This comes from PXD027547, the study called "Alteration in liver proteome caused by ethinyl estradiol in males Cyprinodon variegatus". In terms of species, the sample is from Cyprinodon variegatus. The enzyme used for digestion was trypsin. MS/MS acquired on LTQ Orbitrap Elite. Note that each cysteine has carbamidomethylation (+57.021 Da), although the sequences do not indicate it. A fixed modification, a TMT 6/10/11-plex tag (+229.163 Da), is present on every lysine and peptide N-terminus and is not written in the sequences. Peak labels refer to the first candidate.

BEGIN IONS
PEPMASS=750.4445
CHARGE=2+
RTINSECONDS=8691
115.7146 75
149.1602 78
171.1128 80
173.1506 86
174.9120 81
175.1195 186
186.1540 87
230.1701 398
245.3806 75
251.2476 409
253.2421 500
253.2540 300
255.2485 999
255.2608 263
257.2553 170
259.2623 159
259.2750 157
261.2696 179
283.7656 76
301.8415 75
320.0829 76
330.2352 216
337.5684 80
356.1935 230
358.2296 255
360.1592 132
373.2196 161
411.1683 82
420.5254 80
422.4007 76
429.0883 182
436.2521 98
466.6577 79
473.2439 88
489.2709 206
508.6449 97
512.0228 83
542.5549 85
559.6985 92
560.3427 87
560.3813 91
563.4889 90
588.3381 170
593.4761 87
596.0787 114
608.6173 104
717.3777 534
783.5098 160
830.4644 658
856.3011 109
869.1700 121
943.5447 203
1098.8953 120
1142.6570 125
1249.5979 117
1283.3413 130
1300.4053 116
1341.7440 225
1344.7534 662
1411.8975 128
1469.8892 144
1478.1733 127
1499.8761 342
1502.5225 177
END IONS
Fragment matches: 175.1195 [y1], 373.2196 [y3], 783.5098 [y7], 1142.6570 [y10], 358.2296 [b1], 489.2709 [b2], 588.3381 [b3], 717.3777 [b4], 830.4644 [b5], 943.5447 [b6], 356.1935 [y3-NH3], 330.2352 [a1], 560.3427 [a3], 1499.8761 [parent], 360.1592 [MVE internal], 473.2439 [MVEL internal], 230.1701 [tag ion]
Peptide candidates:
1) QMVELLALPTR (high)
Formula: C64[13C]4H119N16[15N]O18S | Calculated mass: 1498.8744 Da | Bonds covered: 8 of 10 | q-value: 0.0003 | Observed mass: 1498.874 Da | Residues whose order the peaks leave open: A7-L8, P9-T10